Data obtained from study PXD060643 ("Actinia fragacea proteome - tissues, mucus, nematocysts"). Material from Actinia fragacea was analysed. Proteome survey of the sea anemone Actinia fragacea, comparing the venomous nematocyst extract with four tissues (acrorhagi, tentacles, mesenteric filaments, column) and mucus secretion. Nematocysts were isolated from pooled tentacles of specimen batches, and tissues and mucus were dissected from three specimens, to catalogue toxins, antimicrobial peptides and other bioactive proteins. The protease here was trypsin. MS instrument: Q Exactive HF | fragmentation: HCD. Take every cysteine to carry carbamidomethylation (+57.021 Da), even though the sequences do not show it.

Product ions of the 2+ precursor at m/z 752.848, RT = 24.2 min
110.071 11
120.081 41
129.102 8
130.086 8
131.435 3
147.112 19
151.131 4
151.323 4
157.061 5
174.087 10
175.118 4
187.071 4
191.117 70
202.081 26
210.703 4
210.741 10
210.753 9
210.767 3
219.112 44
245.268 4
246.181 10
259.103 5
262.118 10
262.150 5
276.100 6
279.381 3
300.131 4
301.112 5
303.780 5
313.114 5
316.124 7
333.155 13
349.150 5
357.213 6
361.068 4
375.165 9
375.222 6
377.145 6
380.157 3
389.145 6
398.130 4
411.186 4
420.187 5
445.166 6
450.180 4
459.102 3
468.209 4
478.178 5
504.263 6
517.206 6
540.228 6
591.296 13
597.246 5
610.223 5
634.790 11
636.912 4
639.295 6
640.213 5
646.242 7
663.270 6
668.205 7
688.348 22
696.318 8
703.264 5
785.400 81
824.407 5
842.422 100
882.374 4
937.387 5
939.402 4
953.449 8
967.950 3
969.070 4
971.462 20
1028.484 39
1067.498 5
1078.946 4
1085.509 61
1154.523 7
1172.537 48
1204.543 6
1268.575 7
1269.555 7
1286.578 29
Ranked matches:
1) AFNSGGEGPPSEEVK, probability 0.99
Modifications: none
Molecular formula: C64H97N17O25
Monoisotopic mass: 1503.6842 Da
Matched intensity: 80%
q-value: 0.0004
From protein: Fibronectin type III domain-containing protein-like (LOC116286544, A0A6P8GZP3)
Location: 926-940
Observed mass: 1503.681 Da
Residues whose order the peaks leave open: A1-F2
Marked peaks: immonium F (120.081); y1-H2O (129.102); y1-NH3 (130.086); y1 (147.112); internal NS-CO (174.087); internal GE (187.071); a2 (191.117); internal NS (202.081); b2 (219.112); y2 (246.181); internal NSG (259.103); internal FN (262.118); internal GGEG (301.112); b3-NH3 (316.124); b3 (333.155); internal FNS (349.150); y3-H2O (357.213); y3 (375.222); internal PPSE (411.186); b4 (420.187); y4 (504.263); b6-NH3 (517.206); internal PPSEE (540.228); y5 (591.296); y13-H2O²⁺ (634.790); internal PPSEEV (639.295); b7-NH3 (646.242); b7 (663.270); y6 (688.348); b8-NH3 (703.264); y7 (785.400); y8-H2O (824.407); y8 (842.422); y9-H2O (953.449); y9 (971.462); y10 (1028.484); y11-H2O (1067.498); y11 (1085.509); y12-H2O (1154.523); y12 (1172.537); y13-H2O (1268.575); y13-NH3 (1269.555); y13 (1286.578)